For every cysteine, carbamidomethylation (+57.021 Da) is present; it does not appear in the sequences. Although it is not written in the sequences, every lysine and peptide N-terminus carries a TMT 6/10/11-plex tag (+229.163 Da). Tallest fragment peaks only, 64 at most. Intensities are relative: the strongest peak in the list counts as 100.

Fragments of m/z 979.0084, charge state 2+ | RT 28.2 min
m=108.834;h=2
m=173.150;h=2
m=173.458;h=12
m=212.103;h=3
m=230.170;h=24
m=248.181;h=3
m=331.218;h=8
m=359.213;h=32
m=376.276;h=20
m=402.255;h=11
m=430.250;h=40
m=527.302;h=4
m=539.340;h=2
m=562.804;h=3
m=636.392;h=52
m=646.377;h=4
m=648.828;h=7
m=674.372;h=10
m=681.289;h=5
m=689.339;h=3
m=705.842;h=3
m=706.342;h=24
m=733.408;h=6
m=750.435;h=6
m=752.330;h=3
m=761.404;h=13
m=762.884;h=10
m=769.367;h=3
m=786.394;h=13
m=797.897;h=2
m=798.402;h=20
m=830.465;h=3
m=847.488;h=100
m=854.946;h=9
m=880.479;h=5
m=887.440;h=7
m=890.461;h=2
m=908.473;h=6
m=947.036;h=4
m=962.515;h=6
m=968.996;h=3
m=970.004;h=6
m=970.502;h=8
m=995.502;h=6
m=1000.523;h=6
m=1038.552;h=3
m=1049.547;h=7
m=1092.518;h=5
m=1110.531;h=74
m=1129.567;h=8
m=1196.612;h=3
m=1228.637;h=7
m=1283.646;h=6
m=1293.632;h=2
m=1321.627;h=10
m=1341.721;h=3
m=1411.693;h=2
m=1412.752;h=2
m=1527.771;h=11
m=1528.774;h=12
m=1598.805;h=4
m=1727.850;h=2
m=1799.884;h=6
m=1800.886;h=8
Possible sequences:
1) EAPFSFSDPNPYK [very strong, 99%]
Molecular formula: C86[13C]8H135N17[15N]2O26 | Error: -0.6 ppm | Matched intensity: 74% | Bond coverage: 12 of 12 | Observed mass: 1956.002 Da | Order taken from the database: none
Ions assigned:
PN internal 212.103
whole tag 230.170
a1 331.218
b1 359.213
y1 376.276
a2 402.255
b2 430.250
b3 527.302
y2 539.340
y3 636.392
a4 646.377
b4 674.372
PFSFSD internal 681.289
y4-17 733.408
y4 750.435
b5 761.404
y5-17 830.465
y5 847.488
a6 880.479
b6-18 890.461
b6 908.473
y6 962.515
prec-18^2 970.004
prec-17^2 970.502
b7 995.502
y7 1049.547
b8-18 1092.518
b8 1110.531
y8 1196.612
y9 1283.646
a10 1293.632
b10 1321.627
y11 1527.771
y11 isotope 1528.774
y12 1598.805

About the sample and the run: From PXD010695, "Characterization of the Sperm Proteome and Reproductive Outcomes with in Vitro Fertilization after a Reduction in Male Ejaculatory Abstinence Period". Material from Homo sapiens was analysed. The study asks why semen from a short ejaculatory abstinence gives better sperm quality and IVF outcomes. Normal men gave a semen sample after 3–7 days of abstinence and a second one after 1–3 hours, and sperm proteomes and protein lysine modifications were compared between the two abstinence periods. The sample: material: sperm from semen; clinical group: normal. The proteins had been digested by trypsin. Spectra were acquired by HCD fragmentation; the instrument was Orbitrap Fusion.